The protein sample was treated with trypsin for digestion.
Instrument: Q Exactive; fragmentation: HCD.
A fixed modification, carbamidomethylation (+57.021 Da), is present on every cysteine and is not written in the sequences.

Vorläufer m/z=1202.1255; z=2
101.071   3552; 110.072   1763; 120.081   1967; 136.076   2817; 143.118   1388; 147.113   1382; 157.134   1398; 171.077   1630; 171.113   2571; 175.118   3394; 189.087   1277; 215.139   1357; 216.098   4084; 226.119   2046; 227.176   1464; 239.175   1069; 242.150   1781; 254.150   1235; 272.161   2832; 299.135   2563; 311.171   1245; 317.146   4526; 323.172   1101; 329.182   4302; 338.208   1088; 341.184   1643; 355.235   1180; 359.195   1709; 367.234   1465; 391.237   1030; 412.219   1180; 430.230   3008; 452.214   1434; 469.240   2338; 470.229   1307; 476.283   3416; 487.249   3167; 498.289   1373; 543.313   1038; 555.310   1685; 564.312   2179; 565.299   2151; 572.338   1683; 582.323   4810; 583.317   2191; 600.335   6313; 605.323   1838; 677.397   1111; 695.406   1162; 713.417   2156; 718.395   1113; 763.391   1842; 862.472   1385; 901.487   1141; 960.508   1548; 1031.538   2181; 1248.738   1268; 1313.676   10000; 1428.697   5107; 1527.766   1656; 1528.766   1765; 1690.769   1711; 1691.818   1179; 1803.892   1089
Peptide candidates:
- GITSQLIYVDPNAAQNLESTLR (confident)
Molecular formula: C104H171N29O36 | Theoretical neutral mass: 2402.2442 Da | Mass error: -3.2 ppm | Matched intensity: 75% | Backbone bonds with an ion: 15 of 21 | Precursor neutral mass: 2402.236 Da
Fragment assignments:
1313.676: y(12)
600.335: b(6)
1428.697: y(13)
582.323: b(6)-H2O
317.146: TSQ internal
329.182: SQL internal
216.098: SQ internal
101.071: imm Q
476.283: y(4)
175.118: y(1)
487.249: b(5)
430.230: ITSQ internal
272.161: b(3)
136.076: imm Y
171.113: b(2)
299.135: TSQ-H2O internal
469.240: b(5)-H2O
583.317: b(6)-NH3
1031.538: y(9)
713.417: b(7)
605.323: y(5)
242.150: QL internal
1528.766: y(14) 13C
359.195: b(4)
572.338: a(6)
1527.766: y(14)
341.184: b(4)-H2O
171.077: TS-H2O internal
960.508: y(8)
227.176: LI internal
143.118: a(2)
215.139: IT internal
470.229: b(5)-NH3
189.087: TS internal
311.171: SQL-H2O internal
254.150: b(3)-H2O
355.235: QLI internal
695.406: b(7)-H2O
718.395: y(6)
1803.892: y(16)